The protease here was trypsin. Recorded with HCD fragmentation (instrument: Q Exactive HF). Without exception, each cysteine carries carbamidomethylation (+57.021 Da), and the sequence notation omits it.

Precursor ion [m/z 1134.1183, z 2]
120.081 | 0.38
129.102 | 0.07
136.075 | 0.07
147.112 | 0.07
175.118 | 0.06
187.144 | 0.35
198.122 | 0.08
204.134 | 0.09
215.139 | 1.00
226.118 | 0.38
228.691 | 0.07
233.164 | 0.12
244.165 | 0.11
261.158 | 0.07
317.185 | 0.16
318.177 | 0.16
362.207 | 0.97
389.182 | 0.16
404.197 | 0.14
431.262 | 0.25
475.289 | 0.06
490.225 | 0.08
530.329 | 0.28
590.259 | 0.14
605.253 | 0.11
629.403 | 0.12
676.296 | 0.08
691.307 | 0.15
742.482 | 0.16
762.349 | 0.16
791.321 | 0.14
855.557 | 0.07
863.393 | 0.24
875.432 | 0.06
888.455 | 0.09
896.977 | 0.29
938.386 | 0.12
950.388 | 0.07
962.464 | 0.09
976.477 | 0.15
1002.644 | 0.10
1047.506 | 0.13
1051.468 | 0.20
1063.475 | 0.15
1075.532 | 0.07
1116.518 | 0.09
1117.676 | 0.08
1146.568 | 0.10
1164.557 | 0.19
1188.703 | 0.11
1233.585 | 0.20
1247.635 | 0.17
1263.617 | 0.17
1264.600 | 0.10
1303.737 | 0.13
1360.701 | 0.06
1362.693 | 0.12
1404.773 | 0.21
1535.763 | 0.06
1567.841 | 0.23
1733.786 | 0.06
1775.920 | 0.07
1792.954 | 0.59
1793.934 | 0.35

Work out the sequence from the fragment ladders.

The uncharged mass of the precursor at m/z 1134.1183 (2+) is 2266.222 Da.

For the y series, read from the C-terminus and start from water plus a proton (19.018):
y1 147.112: +128.094 = K
y2 204.134: +57.022 = G
y3 318.177: +114.043 = N
y4 431.262: +113.085 = L/I
y5 530.329: +99.067 = V
y6 629.403: +99.074 = V
y7 742.482: +113.079 = L/I
y8 855.557: +113.075 = L/I
y9 1002.644: +147.087 = F
y10 1117.676: +115.032 = D
y11 1188.703: +71.027 = A
y12 1303.737: +115.034 = D
y13 1404.773: +101.036 = T
y14 1567.841: +163.068 = Y
y16 1792.954: +225.113 = a gap that fits P + Q (order open)
MH+ exceeds the last y ion by 474.28, corresponding to an unresolved gap

b ladder from the N-terminus, baseline proton = 1.007:
b2 215.139: +214.132 = a gap that fits L/I + T (order open)
b3 362.207: +147.068 = F
b4 475.289: +113.082 = L/I

From these steps alone: <214.132>FL<225.113>YTDADFLLVVLNGK. Leu and Ile weigh the same, so both are written L.

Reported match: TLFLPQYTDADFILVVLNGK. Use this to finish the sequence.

- TL: calculated 214.132, observed 214.132
- PQ: calculated 225.111, observed 225.113
Whole peptide: calculated 2266.225 Da, measured 2266.222.

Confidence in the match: secure
Peak annotations:
- F immonium, 120.081
- y1-H2O, 129.102
- Y immonium, 136.075
- y1, 147.112
- a2, 187.144
- int. PQ-CO, 198.122
- y2, 204.134
- b2, 215.139
- int. PQ, 226.118
- int. LF-CO, 233.164
- int. LF, 261.158
- y3, 318.177
- b3, 362.207
- int. PQY, 389.182
- y4, 431.262
- b4, 475.289
- y5, 530.329
- int. PQYTD, 605.253
- y6, 629.403
- int. PQYTDA, 676.296
- y7, 742.482
- y8, 855.557
- y16-NH3^2, 888.455
- y16^2, 896.977
- y9, 1002.644
- y10, 1117.676
- y11, 1188.703
- y12, 1303.737
- y13, 1404.773
- y14, 1567.841
- y16-NH3, 1775.920
- y16, 1792.954